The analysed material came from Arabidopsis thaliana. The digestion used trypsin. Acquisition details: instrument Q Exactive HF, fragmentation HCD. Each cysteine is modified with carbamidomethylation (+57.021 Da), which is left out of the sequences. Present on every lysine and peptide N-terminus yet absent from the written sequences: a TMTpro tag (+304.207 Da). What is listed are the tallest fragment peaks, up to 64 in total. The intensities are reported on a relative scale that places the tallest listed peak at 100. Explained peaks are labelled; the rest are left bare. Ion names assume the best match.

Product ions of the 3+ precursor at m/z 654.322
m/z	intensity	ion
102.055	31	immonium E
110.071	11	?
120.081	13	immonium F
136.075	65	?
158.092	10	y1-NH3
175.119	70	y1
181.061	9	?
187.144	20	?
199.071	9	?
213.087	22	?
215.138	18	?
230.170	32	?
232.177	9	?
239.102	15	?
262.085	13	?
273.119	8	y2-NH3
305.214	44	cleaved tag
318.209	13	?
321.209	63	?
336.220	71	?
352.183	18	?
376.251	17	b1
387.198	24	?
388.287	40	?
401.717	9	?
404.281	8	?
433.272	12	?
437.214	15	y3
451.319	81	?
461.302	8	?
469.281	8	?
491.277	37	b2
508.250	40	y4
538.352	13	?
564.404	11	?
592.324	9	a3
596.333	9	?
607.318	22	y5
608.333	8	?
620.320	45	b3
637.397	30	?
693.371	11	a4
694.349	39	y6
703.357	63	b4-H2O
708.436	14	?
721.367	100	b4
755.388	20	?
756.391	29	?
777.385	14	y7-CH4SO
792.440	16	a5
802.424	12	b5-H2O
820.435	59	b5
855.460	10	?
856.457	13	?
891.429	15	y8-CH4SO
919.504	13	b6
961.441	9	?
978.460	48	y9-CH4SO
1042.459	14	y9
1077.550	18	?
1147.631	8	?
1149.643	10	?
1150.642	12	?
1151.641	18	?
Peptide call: ADETVVSNM(ox)SVAFDR (confidence 90%)
Molecular formula: C76[13C]7H134N20[15N]2O30S; Calculated mass: 1959.9532 Da; Share of listed intensity explained: 49%; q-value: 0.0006; Neutral mass: 1959.944 Da